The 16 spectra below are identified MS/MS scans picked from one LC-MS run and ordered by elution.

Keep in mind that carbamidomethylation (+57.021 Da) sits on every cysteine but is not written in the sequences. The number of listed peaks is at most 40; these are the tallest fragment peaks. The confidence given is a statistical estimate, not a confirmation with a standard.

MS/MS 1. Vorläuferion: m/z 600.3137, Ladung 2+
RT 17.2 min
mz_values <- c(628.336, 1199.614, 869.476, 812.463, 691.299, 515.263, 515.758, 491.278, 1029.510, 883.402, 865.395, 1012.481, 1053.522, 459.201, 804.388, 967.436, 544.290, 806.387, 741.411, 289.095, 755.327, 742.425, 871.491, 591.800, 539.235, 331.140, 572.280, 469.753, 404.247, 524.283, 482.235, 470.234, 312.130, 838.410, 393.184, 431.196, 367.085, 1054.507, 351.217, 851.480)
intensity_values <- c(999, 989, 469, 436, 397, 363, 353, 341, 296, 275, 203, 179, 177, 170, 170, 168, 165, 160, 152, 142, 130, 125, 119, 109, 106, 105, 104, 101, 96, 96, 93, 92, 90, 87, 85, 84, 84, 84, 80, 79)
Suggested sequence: GLCGAIHSSVAK
Reliability: 99%
Modified residues: only the fixed ones | Bond coverage: 9 of 11 | Species: Bos taurus
Fragment ions:
- 289.095: CGA internal
- 312.130: HSS internal
- 331.140: b3
- 404.247: y4
- 459.201: b5
- 491.278: y5
- 515.263: y10²⁺
- 544.290: a6
- 572.280: b6
- 591.800: p-NH3²⁺
- 628.336: y6
- 741.411: y7
- 812.463: y8
- 851.480: y9-H2O
- 865.395: b9-H2O
- 869.476: y9
- 883.402: b9
- 1012.481: y10-NH3
- 1029.510: y10
- 1053.522: b11
- 1199.614: p

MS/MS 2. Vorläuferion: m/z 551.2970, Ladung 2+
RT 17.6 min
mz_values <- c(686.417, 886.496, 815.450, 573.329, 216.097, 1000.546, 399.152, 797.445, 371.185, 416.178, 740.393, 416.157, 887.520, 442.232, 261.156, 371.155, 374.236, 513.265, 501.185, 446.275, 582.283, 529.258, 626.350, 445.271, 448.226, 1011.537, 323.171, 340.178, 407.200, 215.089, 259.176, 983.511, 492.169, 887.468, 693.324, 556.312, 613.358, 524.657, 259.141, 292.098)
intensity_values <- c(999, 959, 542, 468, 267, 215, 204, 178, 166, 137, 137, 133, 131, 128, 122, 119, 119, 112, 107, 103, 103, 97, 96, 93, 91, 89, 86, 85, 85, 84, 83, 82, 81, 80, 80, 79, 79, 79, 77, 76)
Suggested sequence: TNAEIQAINK
Reliability: 99%
Modified residues: none | Bond coverage: 8 of 9 | Species: Bos taurus
Fragment ions:
- 216.097: b2
- 259.141: a3
- 261.156: y2
- 374.236: y3
- 399.152: b4-NH3
- 416.178: b4
- 445.271: y4
- 529.258: b5
- 556.312: y5-NH3
- 573.329: y5
- 686.417: y6
- 797.445: y7-H2O
- 815.450: y7
- 886.496: y8
- 983.511: y9-NH3
- 1000.546: y9

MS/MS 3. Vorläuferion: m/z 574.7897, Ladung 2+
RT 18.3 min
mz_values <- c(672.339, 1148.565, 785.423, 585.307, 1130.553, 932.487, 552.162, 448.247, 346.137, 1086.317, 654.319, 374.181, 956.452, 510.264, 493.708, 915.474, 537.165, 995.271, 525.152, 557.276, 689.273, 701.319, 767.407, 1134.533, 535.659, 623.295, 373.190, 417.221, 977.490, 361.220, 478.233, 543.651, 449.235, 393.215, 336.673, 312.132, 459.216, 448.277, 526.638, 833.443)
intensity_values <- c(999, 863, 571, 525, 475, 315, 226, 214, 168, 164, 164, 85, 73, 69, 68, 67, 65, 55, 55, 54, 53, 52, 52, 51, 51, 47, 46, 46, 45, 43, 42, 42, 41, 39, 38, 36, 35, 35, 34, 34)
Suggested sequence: ESFLSHSSVR
Reliability: 99%
Modified residues: none | Bond coverage: 7 of 9 | Species: Bos taurus
Fragment ions:
- 336.673: y6²⁺
- 346.137: b3-H2O
- 361.220: y3
- 393.215: y7²⁺
- 448.247: y4
- 510.264: y9²⁺
- 585.307: y5
- 672.339: y6
- 701.319: b6
- 767.407: y7-H2O
- 785.423: y7
- 932.487: y8
- 1148.565: p

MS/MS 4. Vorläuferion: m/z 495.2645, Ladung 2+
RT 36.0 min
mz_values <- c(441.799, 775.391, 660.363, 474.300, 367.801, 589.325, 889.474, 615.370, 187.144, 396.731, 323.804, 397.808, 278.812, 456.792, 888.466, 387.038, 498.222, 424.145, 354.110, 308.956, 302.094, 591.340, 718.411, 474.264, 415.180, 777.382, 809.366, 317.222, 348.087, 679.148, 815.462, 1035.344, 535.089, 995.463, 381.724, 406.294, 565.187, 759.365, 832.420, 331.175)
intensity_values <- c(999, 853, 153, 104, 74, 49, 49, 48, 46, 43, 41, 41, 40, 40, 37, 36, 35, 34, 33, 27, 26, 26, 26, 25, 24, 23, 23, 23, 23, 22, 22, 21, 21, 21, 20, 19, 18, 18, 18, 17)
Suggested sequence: TIDADVLSR
Reliability: 99%
Modified residues: none | Bond coverage: 5 of 8 | Species: Bos taurus
Fragment ions:
- 187.144: a2
- 302.094: DAD internal
- 415.180: IDAD internal
- 474.300: y4
- 589.325: y5
- 660.363: y6
- 775.391: y7
- 888.466: y8

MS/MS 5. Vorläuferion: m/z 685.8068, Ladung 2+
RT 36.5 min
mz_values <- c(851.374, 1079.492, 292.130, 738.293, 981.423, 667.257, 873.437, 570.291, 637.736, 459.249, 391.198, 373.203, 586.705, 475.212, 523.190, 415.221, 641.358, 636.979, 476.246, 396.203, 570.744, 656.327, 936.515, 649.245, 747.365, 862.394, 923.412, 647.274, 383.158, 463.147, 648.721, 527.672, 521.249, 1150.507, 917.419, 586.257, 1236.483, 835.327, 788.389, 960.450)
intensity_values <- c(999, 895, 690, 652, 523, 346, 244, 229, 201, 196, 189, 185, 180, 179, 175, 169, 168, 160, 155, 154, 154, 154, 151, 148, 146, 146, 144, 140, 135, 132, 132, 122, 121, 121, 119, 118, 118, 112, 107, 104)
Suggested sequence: GYAVELAEDM[Oxidation]EK
Reliability: 99%
Modified residues: oxidation on M10 | Bond coverage: 6 of 11 | Species: Bos taurus
Fragment ions:
- 292.130: b3
- 391.198: b4
- 463.147: AEDM[Oxidation] internal
- 649.245: y5-H2O
- 667.257: y5
- 738.293: y6
- 851.374: y7
- 1079.492: y9
- 1150.507: y10

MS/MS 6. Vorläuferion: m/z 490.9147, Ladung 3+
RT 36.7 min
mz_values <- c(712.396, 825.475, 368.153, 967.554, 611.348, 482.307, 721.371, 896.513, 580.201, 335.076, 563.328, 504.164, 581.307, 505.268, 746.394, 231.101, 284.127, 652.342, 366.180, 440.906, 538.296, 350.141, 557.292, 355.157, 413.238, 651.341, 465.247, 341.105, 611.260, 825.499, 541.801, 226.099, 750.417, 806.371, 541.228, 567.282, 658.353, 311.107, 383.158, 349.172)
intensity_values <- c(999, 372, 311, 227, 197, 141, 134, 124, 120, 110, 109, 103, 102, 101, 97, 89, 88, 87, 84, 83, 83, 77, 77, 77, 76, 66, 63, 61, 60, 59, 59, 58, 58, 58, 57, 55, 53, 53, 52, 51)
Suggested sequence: DSTEAAAITEHVVK
Reliability: 90%
Modified residues: none | Bond coverage: 6 of 13 | Species: Bos taurus
Fragment ions:
- 368.153: TEH internal
- 413.238: y7²⁺
- 465.247: EHVV internal
- 482.307: y4
- 611.348: y5
- 712.396: y6
- 825.475: y7
- 896.513: y8
- 967.554: y9

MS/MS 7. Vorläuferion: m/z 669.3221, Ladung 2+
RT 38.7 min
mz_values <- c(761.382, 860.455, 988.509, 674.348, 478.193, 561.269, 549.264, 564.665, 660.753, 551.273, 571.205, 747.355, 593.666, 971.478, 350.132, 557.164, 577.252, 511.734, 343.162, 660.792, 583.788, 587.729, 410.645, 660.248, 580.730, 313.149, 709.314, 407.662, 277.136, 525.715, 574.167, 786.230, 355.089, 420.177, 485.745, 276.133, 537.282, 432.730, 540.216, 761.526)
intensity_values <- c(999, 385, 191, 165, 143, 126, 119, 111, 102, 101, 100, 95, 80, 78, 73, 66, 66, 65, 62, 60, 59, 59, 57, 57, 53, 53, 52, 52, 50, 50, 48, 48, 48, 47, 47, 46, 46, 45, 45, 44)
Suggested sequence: SDFQVSLNNASR
Reliability: 90%
Modified residues: none | Bond coverage: 5 of 11 | Species: Bos taurus
Fragment ions:
- 276.133: FQ internal
- 350.132: b3
- 478.193: b4
- 485.745: y9-H2O²⁺
- 549.264: a5
- 561.269: y5
- 577.252: b5
- 674.348: y6
- 761.382: y7
- 860.455: y8
- 971.478: y9-NH3
- 988.509: y9

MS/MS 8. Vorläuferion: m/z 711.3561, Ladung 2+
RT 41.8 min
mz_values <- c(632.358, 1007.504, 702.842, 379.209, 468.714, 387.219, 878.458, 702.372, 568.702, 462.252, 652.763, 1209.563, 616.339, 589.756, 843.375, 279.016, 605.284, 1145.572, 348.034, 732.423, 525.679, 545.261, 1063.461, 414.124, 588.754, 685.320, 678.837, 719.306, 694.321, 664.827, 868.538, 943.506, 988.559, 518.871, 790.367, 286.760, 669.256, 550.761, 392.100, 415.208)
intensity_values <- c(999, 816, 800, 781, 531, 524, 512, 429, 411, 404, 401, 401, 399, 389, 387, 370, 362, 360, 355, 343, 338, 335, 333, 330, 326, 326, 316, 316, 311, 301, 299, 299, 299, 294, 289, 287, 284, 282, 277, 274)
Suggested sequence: VLDSEM[Oxidation]VAVVTDK
Reliability: 90%
Modified residues: oxidation on M6 | Bond coverage: 5 of 12 | Species: Bos taurus
Fragment ions:
- 462.252: y4
- 605.284: y11²⁺
- 632.358: y6
- 702.842: p-NH3²⁺
- 790.367: b7
- 878.458: y8
- 943.506: y9-CH4SO
- 1007.504: y9
- 1209.563: y11

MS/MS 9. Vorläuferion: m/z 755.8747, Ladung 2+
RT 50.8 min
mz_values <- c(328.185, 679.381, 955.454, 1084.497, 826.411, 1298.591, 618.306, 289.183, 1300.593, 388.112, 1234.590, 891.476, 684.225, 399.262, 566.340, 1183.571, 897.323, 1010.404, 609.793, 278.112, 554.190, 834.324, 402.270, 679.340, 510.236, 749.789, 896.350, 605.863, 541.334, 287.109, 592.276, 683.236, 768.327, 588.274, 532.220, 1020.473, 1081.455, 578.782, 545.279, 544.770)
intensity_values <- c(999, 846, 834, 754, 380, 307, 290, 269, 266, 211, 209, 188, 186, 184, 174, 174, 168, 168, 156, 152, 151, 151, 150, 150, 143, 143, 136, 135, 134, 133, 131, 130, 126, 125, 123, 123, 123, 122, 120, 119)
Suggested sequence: LVDVEEM[Oxidation]NYLAAK
Reliability: 99%
Modified residues: oxidation on M7 | Bond coverage: 8 of 12 | Species: Bos taurus
Fragment ions:
- 278.112: NY internal
- 289.183: y3
- 328.185: b3
- 402.270: y4
- 554.190: EM[Oxidation]NY internal
- 592.276: y10²⁺
- 679.381: y6
- 826.411: y7
- 955.454: y8
- 1084.497: y9
- 1183.571: y10
- 1234.590: y11-CH4SO
- 1298.591: y11

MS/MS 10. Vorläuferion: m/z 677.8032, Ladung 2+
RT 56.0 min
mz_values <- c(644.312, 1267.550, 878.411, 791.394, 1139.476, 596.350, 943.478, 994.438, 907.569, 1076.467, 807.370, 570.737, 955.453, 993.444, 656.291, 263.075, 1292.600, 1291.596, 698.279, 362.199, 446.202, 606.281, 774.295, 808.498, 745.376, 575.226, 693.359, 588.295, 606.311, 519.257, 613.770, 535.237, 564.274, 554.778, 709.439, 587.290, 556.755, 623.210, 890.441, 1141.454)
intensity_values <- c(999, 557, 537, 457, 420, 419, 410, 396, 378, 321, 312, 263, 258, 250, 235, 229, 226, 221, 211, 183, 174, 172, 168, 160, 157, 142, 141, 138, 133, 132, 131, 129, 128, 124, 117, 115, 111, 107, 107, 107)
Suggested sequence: TLM[Oxidation]DSFGPEWR
Reliability: 99%
Modified residues: oxidation on M3 | Bond coverage: 7 of 10 | Species: Bos taurus
Fragment ions:
- 570.737: y9²⁺
- 587.290: y4
- 644.312: y5
- 791.394: y6
- 878.411: y7
- 993.444: y8
- 994.438: b9
- 1076.467: y9-CH4SO

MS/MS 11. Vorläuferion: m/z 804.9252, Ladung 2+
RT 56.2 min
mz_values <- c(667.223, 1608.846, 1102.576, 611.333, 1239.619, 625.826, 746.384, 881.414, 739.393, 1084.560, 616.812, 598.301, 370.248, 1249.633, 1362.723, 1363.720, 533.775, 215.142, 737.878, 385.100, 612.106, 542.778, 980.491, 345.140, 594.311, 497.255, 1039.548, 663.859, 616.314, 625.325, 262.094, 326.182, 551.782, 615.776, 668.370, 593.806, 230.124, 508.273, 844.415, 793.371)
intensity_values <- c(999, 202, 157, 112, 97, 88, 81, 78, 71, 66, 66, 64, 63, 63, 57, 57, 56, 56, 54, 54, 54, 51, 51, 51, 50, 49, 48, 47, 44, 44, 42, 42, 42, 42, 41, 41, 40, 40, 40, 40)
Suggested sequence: IQKPVSSTSSSFLEV
Reliability: 90%
Modified residues: none | Bond coverage: 6 of 14 | Species: Bos taurus
Fragment ions:
- 370.248: b3
- 508.273: b10²⁺
- 542.778: b11-H2O²⁺
- 551.782: b11²⁺
- 594.311: y5
- 616.314: b12-H2O²⁺
- 616.812: b12-NH3²⁺
- 625.325: b12²⁺
- 737.878: b14-NH3²⁺
- 739.393: y14-H2O²⁺
- 746.384: b14²⁺
- 1084.560: b11-H2O
- 1102.576: b11
- 1239.619: y12
- 1249.633: b12
- 1362.723: b13
- 1363.720: b13 isotope
- 1608.846: p

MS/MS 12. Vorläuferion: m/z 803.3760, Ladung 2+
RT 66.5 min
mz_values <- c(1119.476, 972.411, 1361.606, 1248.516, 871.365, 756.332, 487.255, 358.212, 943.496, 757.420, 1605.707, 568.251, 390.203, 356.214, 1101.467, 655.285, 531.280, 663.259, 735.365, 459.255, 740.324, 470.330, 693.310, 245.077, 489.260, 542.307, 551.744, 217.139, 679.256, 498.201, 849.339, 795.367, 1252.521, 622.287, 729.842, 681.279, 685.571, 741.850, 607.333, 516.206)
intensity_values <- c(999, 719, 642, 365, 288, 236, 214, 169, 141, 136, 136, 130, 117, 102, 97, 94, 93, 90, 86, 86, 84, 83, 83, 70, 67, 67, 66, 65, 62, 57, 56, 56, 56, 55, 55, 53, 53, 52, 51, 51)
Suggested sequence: MLLEFTDTSYEEK
Reliability: 90%
Modified residues: none | Bond coverage: 8 of 12 | Species: Bos taurus
Fragment ions:
- 217.139: a2
- 356.214: LLE internal
- 358.212: b3
- 487.255: b4
- 568.251: y4
- 655.285: y5
- 735.365: b6
- 756.332: y6
- 871.365: y7
- 972.411: y8
- 1101.467: y9-H2O
- 1119.476: y9
- 1248.516: y10
- 1361.606: y11

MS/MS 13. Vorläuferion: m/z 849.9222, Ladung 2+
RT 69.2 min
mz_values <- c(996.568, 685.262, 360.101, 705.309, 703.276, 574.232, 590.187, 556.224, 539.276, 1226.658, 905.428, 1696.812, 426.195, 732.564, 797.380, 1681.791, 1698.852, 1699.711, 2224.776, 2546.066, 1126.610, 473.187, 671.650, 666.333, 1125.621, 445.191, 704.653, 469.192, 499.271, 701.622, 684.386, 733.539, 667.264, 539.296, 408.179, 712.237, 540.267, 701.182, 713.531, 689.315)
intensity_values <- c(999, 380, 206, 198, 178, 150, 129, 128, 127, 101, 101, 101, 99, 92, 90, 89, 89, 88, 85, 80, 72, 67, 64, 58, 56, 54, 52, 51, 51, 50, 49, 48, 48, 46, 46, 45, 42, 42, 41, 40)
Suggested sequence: DEDITEPPSILAAAEK
Reliability: 90%
Modified residues: none | Bond coverage: 4 of 15 | Species: Bos taurus
Fragment ions:
- 360.101: b3
- 445.191: a4
- 473.187: b4
- 556.224: b5-H2O
- 574.232: b5
- 685.262: b6-H2O
- 703.276: b6
- 996.568: y10
- 1125.621: y11
- 1226.658: y12

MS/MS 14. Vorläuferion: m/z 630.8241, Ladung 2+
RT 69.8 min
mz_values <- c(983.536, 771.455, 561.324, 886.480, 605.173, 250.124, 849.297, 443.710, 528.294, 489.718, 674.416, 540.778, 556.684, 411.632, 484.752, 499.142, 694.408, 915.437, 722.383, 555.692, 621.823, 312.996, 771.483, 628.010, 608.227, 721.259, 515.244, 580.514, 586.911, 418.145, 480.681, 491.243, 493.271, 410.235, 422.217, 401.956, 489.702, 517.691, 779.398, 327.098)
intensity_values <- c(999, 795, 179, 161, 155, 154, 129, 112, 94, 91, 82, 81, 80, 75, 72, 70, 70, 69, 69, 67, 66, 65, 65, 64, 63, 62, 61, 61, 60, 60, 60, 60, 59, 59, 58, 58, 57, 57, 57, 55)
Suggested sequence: NYPDPLSVIDK
Reliability: 99%
Modified residues: none | Bond coverage: 5 of 10 | Species: Bos taurus
Fragment ions:
- 561.324: y5
- 621.823: p-H2O²⁺
- 674.416: y6
- 771.455: y7
- 886.480: y8
- 983.536: y9

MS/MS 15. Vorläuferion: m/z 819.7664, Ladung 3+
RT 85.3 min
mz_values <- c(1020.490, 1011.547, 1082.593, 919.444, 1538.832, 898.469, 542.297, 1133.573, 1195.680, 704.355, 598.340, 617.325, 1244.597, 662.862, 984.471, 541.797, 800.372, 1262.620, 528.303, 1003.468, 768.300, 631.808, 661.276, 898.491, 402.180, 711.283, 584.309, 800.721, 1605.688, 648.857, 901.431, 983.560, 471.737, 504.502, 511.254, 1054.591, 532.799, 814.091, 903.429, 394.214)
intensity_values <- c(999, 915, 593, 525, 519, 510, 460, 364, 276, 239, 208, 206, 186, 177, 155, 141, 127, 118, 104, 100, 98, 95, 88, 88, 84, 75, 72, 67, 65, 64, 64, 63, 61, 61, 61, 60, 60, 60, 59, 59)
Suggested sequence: DALQRSVQLAIEITTNSQEAAAK
Reliability: 90%
Modified residues: none | Bond coverage: 10 of 22 | Species: Bos taurus
Fragment ions:
- 532.799: b10-H2O²⁺
- 541.797: b10²⁺
- 584.309: b5
- 598.340: b11²⁺
- 617.325: y6
- 631.808: y12²⁺
- 662.862: b12²⁺
- 704.355: y7
- 800.372: y8-H2O
- 814.091: p-NH3³⁺
- 898.469: b8
- 901.431: y9-H2O
- 919.444: y9
- 983.560: a9
- 1003.468: y10-NH3
- 1011.547: b9
- 1020.490: y10
- 1054.591: a10
- 1082.593: b10
- 1133.573: y11
- 1195.680: b11
- 1244.597: y12-H2O
- 1262.620: y12
- 1538.832: b14

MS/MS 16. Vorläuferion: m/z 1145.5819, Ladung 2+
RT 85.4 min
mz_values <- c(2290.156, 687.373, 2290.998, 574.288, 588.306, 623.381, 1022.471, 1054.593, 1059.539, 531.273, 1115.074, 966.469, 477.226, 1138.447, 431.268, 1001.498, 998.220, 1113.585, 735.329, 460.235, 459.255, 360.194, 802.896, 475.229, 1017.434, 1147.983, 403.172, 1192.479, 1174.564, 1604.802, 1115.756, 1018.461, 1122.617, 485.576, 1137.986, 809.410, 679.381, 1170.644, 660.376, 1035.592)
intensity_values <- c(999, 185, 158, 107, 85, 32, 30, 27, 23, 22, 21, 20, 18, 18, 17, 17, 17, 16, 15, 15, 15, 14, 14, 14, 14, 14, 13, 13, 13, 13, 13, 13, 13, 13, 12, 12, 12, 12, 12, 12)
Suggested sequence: M[Oxidation]VLVDLPGVINTVTSGM[Oxidation]APDTK
Reliability: 90%
Modified residues: oxidation on M1 and oxidation on M17 | Bond coverage: 8 of 21 | Species: Bos taurus
Fragment ions:
- 360.194: b3
- 431.268: a4
- 459.255: b4
- 460.235: y4
- 531.273: y5
- 574.288: b5
- 687.373: b6
- 735.329: y7
- 1022.471: y10
- 1035.592: b10-H2O
- 1113.585: p-CH4SO²⁺
- 2290.156: p

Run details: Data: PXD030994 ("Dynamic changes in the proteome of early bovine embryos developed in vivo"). The analysed material came from Bos taurus. Conditions of this sample: strain: Holstein (donor dams); material: pooled embryos; setting: developed in vivo; time: 8-12 cell stage. The sample was digested using trypsin. Data were collected on timsTOF Pro.